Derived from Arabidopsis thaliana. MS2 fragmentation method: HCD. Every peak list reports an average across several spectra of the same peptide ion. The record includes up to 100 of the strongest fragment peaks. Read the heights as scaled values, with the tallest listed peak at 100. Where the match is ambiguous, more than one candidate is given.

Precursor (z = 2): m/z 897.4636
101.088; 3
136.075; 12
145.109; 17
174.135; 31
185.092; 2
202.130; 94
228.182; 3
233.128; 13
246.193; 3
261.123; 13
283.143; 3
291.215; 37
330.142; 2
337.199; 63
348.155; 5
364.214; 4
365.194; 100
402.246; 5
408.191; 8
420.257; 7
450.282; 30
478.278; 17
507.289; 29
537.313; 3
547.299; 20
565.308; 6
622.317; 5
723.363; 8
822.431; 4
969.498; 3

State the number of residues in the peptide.
A total of 13 residues.

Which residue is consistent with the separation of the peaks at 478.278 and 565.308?
Subtraction gives 87.030, which matches the residue mass of serine (S) (87.032).

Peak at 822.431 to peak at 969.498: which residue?
The spacing of 147.067 matches phenylalanine (F), whose residue mass is 147.068.

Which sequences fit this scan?
[iTRAQ4plex]-GYISPYFVTDSEK[iTRAQ4plex], very strong, 99%

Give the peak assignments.
365.194 b2, 202.130 b1, 337.199 a2, 291.215 y1, 174.135 a1, 450.282 a3, 507.289 y3, 547.299 b4-H2O, 478.278 b3, 145.109 tag ion, 261.123 int. PY, 233.128 int. PY-CO, 136.075 immonium Y, 723.363 y5, 408.191 int. PYF, 420.257 y2, 565.308 b4, 622.317 y4, 402.246 y2-H2O, 348.155 int. SPY, 822.431 y6, 537.313 a4, 969.498 y7, 185.092 int. SP, 330.142 int. SPY-H2O

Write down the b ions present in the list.
b1, b2, b3 and b4.